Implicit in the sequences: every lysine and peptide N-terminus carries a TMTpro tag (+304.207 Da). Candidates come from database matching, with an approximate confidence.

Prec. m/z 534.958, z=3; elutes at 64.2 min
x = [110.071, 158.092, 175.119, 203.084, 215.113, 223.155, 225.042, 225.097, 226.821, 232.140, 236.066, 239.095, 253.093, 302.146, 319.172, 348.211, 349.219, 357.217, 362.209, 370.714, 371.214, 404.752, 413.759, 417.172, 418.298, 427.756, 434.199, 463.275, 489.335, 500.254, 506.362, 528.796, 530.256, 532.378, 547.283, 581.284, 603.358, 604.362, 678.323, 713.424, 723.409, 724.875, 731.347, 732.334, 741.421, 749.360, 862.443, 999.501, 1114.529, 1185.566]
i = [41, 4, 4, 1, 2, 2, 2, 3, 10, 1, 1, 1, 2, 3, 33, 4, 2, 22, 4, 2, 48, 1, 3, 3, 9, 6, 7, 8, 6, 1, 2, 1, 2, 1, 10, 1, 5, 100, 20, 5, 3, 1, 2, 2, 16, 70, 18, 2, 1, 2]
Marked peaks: 604.362 (b3) | 749.360 (y7) | 371.214 (b4^2) | 110.071 (Imm-H) | 319.172 (y3) | 678.323 (y6) | 862.443 (y8) | 741.421 (b4) | 547.283 (y5) | 418.298 (b1) | 463.275 (b6^2) | 434.199 (y4) | 489.335 (b2) | 427.756 (b5^2) | 713.424 (a4) | 362.209 (b4-H2O^2) | 175.119 (y1) | 158.092 (y1-NH3) | 302.146 (y3-NH3) | 417.172 (y4-NH3) | 225.097 (internal-DH-CO) | 723.409 (b4-H2O) | 999.501 (y9) | 732.334 (y7-NH3) | 530.256 (y5-NH3) | 1185.566 (y11) | 215.113 (y2-NH3) | 731.347 (y7-H2O) | 253.093 (internal-DH) | 203.084 (internal-AM) | 528.796 (b7^2) | 232.140 (y2) | 500.254 (y9^2) | 1114.529 (y10)
Top candidate: IADHIAMLDSGR (0.99)
Mods: only the fixed ones; Calculated monoisotopic mass: 1601.8520 Da; Cleavages seen: 11 of 11; Neutral mass: 1601.852 Da

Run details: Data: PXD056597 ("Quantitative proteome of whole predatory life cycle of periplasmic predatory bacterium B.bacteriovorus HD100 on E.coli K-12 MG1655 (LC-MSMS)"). The sample is from Bdellovibrio bacteriovorus HD100. Experimental condition: strain: HD100 and K-12 MG1655; material: cell pellet; genotype: wild type; medium: Ca/HEPES buffer. Proteolysis: trypsin. Mass spectrometer used: Orbitrap Fusion Lumos.